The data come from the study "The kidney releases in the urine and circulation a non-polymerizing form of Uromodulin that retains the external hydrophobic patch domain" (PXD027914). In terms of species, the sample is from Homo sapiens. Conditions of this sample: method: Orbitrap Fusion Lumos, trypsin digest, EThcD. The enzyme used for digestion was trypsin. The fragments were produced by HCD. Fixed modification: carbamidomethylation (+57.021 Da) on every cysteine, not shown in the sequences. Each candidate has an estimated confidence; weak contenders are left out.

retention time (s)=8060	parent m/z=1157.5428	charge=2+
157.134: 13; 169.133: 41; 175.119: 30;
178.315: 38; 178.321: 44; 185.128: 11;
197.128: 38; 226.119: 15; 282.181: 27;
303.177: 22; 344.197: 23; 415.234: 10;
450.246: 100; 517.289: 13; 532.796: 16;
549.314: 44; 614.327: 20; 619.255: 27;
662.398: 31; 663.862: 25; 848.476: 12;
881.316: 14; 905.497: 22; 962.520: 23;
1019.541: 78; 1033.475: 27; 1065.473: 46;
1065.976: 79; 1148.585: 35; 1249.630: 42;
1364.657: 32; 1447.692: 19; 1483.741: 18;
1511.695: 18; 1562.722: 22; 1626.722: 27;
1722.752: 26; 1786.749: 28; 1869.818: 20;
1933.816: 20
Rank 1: ALPVFCDM(+15.99)DTEGGGWLVFQR
Confidence: probable
Close rivals: none found
Mods: oxidation on M8 | Precursor error: +6.6 ppm | Share of listed intensity explained: 82% | Bonds covered: 18 of 19 | Protein match: Ficolin-3 (FCN3, O75636) | Organism: Homo sapiens | Measured neutral mass: 2313.071 Da | Residues the ladder does not order: A1-L2
Annotated peaks:
a2 157.134
internal PV-CO 169.133
y1 175.119
b2 185.128
internal PV 197.128
b3 282.181
y2 303.177
internal PVF 344.197
y3 450.246
y4 549.314
internal PVFCD 619.255
y5 662.398
y6 848.476
y7 905.497
y8 962.520
y9 1019.541
y18-CH4SO(2+) 1033.475
y18(2+) 1065.473
y18(2+) isotope 1065.976
y10 1148.585
y11 1249.630
y12 1364.657
y13-CH4SO 1447.692
y13 1511.695
y14-CH4SO 1562.722
y14 1626.722
y15-CH4SO 1722.752
y15 1786.749
y16-CH4SO 1869.818
y16 1933.816